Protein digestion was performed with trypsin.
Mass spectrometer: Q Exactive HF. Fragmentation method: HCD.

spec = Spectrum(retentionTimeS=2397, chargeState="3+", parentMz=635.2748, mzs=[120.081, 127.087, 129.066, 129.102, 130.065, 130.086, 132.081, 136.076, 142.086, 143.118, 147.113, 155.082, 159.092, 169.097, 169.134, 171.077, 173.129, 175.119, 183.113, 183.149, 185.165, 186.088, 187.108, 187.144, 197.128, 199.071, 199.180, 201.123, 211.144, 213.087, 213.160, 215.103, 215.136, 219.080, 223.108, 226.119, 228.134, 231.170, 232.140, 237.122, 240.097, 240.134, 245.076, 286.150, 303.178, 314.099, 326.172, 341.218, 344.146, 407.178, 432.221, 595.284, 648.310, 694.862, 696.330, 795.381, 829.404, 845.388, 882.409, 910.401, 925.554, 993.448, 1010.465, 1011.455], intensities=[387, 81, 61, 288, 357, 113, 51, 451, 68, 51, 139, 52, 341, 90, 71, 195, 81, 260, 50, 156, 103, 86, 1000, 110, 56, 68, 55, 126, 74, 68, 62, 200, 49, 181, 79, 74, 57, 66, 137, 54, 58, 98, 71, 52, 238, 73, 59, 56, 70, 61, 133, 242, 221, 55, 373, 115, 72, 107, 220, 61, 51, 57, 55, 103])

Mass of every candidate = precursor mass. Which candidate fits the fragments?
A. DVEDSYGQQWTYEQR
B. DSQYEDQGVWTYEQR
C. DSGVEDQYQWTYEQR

DVEDSYGQQWTYEQR, candidate A.

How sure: firm, 99%
Ions assigned: Imm-Y = 136.08, Imm-W = 159.09, y1 = 175.12, int. GQ = 186.09, a2 = 187.11, b2 = 215.10, int. ED = 245.08, y2-NH3 = 286.15, y2 = 303.18, b3 = 344.15, y3 = 432.22, y4 = 595.28, y5 = 696.33, y6 = 882.41, y7-NH3 = 993.45, y7 = 1010.47